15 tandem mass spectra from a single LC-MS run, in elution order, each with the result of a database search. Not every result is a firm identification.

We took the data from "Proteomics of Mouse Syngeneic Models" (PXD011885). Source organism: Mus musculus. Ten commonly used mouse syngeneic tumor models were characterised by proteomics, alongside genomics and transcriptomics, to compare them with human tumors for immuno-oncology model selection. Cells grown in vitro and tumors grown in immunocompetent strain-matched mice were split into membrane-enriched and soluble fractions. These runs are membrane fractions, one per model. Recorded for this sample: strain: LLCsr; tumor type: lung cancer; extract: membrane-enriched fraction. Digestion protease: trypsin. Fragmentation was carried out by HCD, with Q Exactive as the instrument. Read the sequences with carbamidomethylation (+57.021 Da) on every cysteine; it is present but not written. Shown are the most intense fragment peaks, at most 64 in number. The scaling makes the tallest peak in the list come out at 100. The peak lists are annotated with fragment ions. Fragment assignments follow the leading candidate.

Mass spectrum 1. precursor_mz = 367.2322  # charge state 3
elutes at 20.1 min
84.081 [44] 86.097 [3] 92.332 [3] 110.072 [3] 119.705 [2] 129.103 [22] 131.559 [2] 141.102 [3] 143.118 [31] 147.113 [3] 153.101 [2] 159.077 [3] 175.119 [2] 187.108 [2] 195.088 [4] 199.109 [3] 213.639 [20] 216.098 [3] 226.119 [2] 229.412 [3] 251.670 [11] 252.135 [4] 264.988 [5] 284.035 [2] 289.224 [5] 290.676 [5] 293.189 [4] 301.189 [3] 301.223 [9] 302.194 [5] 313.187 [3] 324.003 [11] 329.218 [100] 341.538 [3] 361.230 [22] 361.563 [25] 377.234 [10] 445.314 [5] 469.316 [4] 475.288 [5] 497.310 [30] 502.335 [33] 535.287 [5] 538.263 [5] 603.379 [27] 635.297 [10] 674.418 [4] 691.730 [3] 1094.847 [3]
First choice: none found

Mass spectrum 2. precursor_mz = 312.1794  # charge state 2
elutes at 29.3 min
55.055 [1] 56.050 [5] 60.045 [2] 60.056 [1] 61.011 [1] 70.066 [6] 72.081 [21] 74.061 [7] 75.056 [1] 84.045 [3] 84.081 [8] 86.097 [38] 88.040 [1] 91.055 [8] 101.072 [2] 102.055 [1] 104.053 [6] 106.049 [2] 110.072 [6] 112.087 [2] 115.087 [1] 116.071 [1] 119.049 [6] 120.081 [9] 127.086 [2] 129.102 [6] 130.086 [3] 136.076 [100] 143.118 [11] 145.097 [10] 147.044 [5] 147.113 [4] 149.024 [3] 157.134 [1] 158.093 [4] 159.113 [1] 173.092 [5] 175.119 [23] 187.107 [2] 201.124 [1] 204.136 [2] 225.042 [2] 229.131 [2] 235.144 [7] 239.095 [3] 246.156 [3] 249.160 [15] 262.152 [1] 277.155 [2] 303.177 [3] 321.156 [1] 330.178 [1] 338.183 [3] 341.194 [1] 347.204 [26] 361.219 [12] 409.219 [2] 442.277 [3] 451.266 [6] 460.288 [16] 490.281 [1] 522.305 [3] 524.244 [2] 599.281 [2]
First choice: unassigned

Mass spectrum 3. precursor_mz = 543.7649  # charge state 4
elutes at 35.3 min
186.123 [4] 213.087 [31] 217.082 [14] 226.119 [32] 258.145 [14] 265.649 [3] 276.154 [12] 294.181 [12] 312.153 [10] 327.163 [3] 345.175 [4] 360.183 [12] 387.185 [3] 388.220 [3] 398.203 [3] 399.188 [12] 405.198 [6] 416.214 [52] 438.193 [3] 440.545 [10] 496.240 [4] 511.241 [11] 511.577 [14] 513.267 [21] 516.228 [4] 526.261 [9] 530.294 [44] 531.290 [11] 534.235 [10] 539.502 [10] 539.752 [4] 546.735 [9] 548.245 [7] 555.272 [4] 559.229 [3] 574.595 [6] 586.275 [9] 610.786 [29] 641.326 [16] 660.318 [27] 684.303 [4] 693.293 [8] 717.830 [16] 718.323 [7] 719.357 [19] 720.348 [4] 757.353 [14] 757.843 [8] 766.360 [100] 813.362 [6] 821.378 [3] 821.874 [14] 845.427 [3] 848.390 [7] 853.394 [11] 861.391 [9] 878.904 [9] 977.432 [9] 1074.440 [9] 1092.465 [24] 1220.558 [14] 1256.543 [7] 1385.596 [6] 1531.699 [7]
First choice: no peptide assigned

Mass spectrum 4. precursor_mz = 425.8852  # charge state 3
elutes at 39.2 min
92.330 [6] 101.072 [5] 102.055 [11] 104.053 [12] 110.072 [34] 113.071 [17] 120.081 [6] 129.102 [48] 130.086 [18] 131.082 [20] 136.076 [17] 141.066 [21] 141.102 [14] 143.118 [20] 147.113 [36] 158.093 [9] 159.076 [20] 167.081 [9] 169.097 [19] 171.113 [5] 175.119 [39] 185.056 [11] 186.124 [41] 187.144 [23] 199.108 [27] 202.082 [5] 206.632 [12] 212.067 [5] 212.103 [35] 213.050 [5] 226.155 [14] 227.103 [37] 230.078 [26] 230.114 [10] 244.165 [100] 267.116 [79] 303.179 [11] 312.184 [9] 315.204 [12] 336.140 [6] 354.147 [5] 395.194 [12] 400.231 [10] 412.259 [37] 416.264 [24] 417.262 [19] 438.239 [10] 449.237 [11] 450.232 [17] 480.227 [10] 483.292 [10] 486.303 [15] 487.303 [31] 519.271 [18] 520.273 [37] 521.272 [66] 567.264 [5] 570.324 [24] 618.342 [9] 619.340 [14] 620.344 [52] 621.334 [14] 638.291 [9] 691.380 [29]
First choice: no peptide assigned

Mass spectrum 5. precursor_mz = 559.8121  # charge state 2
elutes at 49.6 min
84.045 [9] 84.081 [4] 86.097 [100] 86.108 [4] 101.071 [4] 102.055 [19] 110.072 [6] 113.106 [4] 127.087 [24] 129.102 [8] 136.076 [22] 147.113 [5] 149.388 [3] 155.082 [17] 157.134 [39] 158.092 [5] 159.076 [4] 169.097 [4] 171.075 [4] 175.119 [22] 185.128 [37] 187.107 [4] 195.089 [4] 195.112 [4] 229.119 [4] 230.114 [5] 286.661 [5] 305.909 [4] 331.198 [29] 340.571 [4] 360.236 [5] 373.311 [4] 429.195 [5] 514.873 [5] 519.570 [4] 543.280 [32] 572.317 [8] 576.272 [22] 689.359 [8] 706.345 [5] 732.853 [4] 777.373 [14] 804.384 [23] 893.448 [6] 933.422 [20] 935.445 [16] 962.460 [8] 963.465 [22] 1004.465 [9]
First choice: none found
Several fragments fit a peptide of similar m/z: LAEDLSNEAR, 2+, precursor 559.28. Ions: 175.119: y1, 185.128: b2, 429.195: b4, 576.272: y5, 689.359: y6, 804.384: y7, 933.422: y8, 1004.465: y9

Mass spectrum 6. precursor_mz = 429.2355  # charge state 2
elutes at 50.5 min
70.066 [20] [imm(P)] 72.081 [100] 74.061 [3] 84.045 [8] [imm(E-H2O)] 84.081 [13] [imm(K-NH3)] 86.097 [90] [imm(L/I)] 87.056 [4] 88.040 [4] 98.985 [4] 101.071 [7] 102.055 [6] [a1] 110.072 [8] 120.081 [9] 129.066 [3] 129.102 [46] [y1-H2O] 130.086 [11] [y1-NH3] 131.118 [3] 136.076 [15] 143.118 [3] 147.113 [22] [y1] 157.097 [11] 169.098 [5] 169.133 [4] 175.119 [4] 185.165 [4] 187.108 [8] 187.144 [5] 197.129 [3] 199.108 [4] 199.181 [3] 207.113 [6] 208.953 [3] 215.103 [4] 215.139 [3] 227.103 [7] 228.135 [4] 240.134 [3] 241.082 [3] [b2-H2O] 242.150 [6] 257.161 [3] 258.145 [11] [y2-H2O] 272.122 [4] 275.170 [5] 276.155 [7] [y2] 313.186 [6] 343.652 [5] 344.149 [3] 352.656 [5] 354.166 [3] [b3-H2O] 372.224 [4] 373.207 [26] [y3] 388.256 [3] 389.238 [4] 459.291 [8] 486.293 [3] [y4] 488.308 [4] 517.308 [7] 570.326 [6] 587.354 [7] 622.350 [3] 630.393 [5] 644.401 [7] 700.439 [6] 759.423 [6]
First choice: EELIPEK, 0.75; anything else, 0.25
Apparently also in the isolation window: VDGVVLEK, 2+, precursor 429.75. Ions: 215.103: b2, 272.122: b3, 389.238: y3, 488.308: y4, 644.401: y6, 759.423: y7

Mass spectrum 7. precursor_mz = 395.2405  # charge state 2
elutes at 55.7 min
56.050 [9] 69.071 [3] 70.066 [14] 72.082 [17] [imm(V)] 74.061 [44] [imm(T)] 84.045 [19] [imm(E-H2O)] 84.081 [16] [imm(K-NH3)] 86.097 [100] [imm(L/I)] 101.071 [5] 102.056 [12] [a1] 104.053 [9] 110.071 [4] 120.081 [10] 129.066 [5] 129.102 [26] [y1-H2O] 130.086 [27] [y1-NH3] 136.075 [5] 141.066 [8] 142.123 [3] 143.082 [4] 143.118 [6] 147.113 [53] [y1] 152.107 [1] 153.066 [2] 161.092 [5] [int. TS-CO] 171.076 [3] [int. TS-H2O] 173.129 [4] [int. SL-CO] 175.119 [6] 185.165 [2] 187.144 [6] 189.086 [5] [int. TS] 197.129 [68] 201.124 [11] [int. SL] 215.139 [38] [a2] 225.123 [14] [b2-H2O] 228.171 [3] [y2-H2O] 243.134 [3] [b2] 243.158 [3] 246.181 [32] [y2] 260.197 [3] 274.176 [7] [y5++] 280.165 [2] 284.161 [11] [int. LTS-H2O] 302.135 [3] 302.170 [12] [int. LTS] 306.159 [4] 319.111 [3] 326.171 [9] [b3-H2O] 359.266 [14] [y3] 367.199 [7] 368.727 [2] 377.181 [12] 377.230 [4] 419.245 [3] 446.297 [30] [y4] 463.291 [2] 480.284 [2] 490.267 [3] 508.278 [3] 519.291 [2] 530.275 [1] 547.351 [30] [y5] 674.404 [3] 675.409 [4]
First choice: ELTSLVK, 0.80; anything else, 0.20

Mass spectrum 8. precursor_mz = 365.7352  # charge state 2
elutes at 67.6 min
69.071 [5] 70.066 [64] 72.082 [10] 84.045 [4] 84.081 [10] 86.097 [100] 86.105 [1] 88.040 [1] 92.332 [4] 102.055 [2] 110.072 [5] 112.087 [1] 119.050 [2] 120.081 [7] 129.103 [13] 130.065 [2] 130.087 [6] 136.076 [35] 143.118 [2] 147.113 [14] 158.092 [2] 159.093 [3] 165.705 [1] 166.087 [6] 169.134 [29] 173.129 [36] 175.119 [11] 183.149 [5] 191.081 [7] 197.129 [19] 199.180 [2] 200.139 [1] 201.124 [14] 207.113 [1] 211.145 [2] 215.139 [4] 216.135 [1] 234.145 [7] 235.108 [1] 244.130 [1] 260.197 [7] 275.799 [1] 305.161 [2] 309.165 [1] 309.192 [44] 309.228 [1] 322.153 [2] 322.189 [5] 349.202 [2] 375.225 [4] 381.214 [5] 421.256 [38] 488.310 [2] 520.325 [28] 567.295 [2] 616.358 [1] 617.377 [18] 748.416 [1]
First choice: unassigned

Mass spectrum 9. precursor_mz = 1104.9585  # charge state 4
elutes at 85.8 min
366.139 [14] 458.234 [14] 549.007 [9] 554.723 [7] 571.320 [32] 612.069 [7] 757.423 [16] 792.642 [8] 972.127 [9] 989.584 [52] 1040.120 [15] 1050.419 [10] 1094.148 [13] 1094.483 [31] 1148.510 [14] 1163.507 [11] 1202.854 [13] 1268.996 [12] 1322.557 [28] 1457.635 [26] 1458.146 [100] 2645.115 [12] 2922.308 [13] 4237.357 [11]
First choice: unidentified

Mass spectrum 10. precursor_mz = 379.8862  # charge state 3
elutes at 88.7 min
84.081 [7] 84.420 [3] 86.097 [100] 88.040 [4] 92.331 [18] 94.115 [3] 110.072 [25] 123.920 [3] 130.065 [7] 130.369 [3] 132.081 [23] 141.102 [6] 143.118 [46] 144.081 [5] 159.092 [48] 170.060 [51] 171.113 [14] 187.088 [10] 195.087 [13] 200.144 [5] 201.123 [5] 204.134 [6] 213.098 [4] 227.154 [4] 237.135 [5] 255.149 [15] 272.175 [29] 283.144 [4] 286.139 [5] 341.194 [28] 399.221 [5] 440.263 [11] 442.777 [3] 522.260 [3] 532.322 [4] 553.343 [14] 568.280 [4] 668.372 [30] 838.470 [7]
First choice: no peptide assigned

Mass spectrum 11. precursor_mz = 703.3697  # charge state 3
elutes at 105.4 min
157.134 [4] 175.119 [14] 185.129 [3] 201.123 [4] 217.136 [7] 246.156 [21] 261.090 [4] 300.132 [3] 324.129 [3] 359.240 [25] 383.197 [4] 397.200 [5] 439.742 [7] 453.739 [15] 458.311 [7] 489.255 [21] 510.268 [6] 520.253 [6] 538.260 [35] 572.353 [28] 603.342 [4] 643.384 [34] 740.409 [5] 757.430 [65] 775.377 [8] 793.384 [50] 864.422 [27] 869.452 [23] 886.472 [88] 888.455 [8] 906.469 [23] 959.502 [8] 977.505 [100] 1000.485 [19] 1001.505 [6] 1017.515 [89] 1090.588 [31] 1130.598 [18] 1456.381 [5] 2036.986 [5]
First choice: unidentified

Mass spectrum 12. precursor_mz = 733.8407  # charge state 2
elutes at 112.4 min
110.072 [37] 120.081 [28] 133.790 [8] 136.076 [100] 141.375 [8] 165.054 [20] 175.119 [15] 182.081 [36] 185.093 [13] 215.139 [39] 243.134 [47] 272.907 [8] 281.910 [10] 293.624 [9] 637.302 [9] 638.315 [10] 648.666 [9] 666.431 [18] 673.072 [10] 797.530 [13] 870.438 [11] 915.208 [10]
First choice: none found

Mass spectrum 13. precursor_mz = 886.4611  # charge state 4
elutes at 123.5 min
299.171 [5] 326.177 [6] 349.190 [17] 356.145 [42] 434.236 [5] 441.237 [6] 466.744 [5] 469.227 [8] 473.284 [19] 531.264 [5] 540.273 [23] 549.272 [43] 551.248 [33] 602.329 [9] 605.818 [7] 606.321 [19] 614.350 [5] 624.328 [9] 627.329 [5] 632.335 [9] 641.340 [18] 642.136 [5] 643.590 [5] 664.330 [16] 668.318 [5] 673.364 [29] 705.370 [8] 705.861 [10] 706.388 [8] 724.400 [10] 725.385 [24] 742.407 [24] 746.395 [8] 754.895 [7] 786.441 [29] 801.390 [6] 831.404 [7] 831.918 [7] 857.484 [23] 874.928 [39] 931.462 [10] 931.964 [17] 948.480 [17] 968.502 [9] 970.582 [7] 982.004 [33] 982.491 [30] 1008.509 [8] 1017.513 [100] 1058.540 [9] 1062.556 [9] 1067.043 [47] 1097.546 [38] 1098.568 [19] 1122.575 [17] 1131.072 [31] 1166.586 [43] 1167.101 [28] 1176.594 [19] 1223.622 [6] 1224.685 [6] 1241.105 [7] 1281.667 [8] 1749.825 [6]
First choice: no peptide assigned
Several fragments fit a peptide of similar m/z: QSKPVTTPEEIAQVATISANGDKDIGNIISDAMK, 4+, precursor 886.21. Ions: 349.190: y3, 551.248: y5, 664.330: y6, 742.407: b7, 948.480: y9, 968.502: b9, 1097.546: b10, 1176.594: y11, 1281.667: b12

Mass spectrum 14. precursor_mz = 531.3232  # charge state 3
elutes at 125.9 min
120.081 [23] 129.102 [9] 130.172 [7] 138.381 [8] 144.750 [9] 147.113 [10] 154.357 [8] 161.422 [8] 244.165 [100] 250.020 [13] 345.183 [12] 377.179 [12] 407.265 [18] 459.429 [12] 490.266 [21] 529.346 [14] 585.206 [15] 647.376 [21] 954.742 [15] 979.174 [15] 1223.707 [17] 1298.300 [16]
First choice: no confident match

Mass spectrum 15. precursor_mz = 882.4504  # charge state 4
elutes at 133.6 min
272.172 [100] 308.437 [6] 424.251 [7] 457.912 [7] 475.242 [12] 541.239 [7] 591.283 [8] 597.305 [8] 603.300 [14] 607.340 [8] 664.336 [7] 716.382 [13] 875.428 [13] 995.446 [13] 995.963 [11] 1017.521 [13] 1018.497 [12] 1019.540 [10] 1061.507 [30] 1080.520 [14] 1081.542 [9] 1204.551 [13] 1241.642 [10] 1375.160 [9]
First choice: none found